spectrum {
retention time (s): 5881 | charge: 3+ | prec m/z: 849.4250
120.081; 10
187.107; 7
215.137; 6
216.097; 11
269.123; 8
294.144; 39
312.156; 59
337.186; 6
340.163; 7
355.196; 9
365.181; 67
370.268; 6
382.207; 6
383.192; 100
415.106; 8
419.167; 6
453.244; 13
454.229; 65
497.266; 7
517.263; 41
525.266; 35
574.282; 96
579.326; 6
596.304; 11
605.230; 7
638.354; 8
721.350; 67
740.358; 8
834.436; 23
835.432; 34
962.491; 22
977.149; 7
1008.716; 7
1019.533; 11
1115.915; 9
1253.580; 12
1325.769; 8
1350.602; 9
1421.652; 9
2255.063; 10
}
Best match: [Gln->pyro-Glu]-QVTAAANTIAAIANSGM[Oxidation]GALFGPGTDK (confidence 90%)
Modifications: cyclisation to pyroglutamate on the N-terminus and oxidation on M17; Chemical formula: C109H176N30O38S; Calculated mass: 2545.2483 Da; Precursor mass error: +1.9 ppm; Explained intensity: 82%; Bond coverage: 12 of 26; Species: Candidatus Thiodictyon; Measured neutral mass: 2545.253 Da
Identified fragments: 120.081 = immonium F | 215.137 = internal TI | 216.097 = internal NT | 294.144 = b_3-H2O | 312.156 = b_3 | 355.196 = a_4 | 365.181 = b_4-H2O | 383.192 = b_4 | 453.244 = y_9²⁺ | 454.229 = b_5 | 517.263 = y_5 | 525.266 = b_6 | 574.282 = y_6 | 721.350 = y_7 | 740.358 = b_8 | 834.436 = y_8 | 835.432 = b_9-H2O | 962.491 = y_10 | 1253.580 = y_13 | 1350.602 = y_14-NH3

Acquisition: Taxonomy: Candidatus Thiodictyon syntrophicum str. Cad16. Sample conditions: strain: Cad16T; genome: GCA_002813775.1; material: cells from in situ dialysis bag culture; medium: autotrophic Pfennig's medium II; setting: Lake Cadagno chemocline, in situ. Digestion was done with trypsin. Mass spectrometer: Q Exactive. Fragmentation method: HCD.